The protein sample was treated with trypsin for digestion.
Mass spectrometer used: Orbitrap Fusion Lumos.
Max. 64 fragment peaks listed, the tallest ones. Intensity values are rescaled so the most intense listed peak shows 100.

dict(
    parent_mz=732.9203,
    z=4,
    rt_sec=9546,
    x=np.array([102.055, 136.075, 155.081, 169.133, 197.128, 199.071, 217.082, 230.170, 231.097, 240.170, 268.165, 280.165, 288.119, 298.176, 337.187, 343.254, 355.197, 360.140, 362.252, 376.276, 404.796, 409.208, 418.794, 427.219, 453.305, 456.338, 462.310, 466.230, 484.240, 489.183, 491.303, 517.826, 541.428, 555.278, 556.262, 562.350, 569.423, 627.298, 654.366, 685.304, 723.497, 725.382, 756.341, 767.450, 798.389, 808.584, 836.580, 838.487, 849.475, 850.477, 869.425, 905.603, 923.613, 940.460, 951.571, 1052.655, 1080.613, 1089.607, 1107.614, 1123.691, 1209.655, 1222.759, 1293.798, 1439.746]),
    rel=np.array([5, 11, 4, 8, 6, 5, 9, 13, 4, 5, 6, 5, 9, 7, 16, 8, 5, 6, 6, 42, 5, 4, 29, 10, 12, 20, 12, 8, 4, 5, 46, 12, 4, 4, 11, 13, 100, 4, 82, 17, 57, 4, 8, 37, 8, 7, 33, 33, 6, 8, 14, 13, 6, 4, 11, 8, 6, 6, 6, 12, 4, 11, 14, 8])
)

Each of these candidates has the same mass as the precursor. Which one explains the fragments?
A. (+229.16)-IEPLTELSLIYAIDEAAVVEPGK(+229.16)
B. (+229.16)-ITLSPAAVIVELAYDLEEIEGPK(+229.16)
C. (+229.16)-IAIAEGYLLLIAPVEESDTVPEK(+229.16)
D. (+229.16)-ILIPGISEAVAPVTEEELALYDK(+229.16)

The answer is D.

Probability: 99%
Identified fragments:
  376.276 y1
  491.303 y2
  654.366 y3
  767.450 y4
  838.487 y5
  951.571 y6
  1080.613 y7
  1209.655 y8
  1439.746 y10
  343.254 b1
  456.338 b2
  569.423 b3
  723.497 b5
  836.580 b6
  923.613 b7
  1052.655 b8
  1123.691 b9
  1222.759 b10
  1293.798 b11
  905.603 b7-H2O
  541.428 a3
  808.584 a6
  155.081 internal PG
  169.133 internal PV-CO
  197.128 internal PV
  199.071 internal SE-H2O
  217.082 internal SE
  231.097 internal TE
  268.165 internal IPG
  280.165 internal PVT-H2O
  288.119 internal SEA
  298.176 internal PVT
  355.197 internal PGIS
  360.140 internal TEE
  427.219 internal PVTE
  484.240 internal PGISE
  489.183 internal TEEE
  555.278 internal PGISEA
  556.262 internal PVTEE
  685.304 internal PVTEEE
  102.055 Imm-E
  136.075 Imm-Y
  230.170 tag ion